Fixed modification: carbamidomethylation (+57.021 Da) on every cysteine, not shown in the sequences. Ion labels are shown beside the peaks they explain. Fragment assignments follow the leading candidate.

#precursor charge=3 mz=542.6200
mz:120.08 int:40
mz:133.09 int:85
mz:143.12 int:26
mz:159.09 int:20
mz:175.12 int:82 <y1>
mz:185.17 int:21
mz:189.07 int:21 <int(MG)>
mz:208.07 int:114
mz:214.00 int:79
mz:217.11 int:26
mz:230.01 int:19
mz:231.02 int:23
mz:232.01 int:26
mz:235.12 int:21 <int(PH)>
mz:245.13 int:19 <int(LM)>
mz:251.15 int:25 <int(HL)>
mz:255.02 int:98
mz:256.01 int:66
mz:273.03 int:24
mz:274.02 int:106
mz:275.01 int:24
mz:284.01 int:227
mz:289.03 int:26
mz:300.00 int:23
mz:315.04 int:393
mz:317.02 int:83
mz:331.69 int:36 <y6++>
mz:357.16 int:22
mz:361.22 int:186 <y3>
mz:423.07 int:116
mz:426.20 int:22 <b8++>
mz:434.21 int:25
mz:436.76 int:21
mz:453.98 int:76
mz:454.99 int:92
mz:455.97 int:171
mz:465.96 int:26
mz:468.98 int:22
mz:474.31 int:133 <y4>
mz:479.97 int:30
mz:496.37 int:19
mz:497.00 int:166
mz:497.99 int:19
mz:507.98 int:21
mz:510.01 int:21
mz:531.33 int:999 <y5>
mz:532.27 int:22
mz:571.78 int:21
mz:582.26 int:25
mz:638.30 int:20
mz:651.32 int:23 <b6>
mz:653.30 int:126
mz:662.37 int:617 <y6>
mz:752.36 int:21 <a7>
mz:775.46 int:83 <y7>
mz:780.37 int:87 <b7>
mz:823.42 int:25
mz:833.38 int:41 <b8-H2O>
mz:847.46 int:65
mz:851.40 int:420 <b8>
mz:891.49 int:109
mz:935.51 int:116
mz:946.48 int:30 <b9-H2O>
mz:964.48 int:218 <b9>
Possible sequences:
1. TPHLSDEALMGLSVR - 0.99
Mods: none | Elemental formula: C69H116N20O23S | Theoretical neutral mass: 1624.8243 Da | Mass error: +8.5 ppm | Bonds covered: 8 of 14 | Protein's organism: Homo sapiens

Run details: The sample originates from Homo sapiens. Fragmentation used: HCD.